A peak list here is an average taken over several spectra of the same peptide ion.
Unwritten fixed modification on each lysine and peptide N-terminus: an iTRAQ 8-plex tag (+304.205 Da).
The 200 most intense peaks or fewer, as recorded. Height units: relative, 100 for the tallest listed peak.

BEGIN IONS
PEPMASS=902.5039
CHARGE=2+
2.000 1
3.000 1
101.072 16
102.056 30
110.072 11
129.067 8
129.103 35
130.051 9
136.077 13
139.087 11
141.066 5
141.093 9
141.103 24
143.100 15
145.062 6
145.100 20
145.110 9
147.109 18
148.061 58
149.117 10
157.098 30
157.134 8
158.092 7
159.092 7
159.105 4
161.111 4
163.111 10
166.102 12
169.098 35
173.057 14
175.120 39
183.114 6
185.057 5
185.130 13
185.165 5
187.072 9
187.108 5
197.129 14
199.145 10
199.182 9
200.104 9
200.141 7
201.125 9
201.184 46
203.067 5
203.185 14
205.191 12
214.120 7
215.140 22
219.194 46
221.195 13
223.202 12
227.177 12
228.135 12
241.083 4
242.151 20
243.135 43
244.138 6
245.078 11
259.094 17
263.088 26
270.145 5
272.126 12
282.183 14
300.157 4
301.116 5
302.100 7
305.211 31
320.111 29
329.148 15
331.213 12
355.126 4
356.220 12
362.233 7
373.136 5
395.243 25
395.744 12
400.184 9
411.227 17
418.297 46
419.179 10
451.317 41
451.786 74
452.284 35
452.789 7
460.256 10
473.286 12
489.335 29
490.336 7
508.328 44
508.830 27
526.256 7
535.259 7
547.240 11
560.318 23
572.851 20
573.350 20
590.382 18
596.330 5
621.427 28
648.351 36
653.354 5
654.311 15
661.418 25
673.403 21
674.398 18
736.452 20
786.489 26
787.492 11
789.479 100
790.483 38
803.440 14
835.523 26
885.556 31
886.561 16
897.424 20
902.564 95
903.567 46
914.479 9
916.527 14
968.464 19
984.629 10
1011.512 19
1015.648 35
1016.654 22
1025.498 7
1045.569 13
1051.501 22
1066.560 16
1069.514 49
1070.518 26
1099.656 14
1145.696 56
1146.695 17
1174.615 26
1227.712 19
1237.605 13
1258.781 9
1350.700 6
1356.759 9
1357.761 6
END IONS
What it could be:
* LATAQLLEIAGVGDE 99%
Modifications: only the fixed ones
Formula: C72[13C]7H134N19[15N]O27
Share of listed intensity explained: 24%
Organism: Escherichia coli
Order not shown by the fragments: E8-I9, A10-G11
Interpreted peaks: 101.07 imm Q, 102.06 imm E, 130.05 y1-H2O, 148.06 y1, 214.12 internal-GVG, 228.14 internal-AGV, 242.15 internal-IAG, 245.08 y2-H2O, 263.09 y2, 272.13 internal-VGD, 302.10 y3-H2O, 305.21 tag ion, 320.11 y3, 329.15 internal-GVGD, 356.22 internal-LLE, 418.30 b1, 419.18 y4, 489.34 b2, 490.34 b2 M+1, 547.24 y6, 590.38 b3, 661.42 b4, 789.48 b5, 790.48 b5 M+1, 1015.65 b7, 1016.65 b7 M+1

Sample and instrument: Material from Escherichia coli was analysed. Fragmentation used: HCD.